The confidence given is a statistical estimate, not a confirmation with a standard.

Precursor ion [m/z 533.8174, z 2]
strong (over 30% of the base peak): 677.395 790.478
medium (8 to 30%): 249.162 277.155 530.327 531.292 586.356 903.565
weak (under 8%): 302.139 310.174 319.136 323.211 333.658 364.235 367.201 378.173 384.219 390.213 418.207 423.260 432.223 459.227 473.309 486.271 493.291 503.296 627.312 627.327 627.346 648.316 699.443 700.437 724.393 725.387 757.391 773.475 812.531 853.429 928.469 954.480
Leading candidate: YLIFGNVLK
Conf.: very high, 99%
Mods: none; Formula: C53H83N11O12; Calculated monoisotopic mass: 1065.6223 Da; Explained intensity: 64%; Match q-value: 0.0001; Measured neutral mass: 1065.620 Da; Order not fixed by the main ion series: N6-K9
Fragment assignments: [(473.309, "y4"), (530.327, "y5"), (677.395, "y6"), (790.478, "y7"), (903.565, "y8"), (277.155, "b2"), (249.162, "a2"), (418.207, "internal-FGNV"), (432.223, "internal-IFGN")]

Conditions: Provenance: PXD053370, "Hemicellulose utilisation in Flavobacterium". Material from Flavobacterium sp. F52 was analysed. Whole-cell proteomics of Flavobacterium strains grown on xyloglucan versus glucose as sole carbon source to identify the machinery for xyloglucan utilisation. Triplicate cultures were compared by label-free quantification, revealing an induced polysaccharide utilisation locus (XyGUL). Cultures harvested at mid-late growth, lysed by boiling in LDS buffer, single SDS-PAGE gel band excised, reduced/alkylated, trypsin digested; nanoLC-ESI-MS/MS on Orbitrap Fusion, 60 min gradient, 25 cm column; MaxQuant LFQ. Recorded for this sample: strain: DSM2064 (UW101); material: whole cells; medium: minimal A medium with xyloglucan. Cleaved with trypsin. Instrument | Orbitrap Fusion.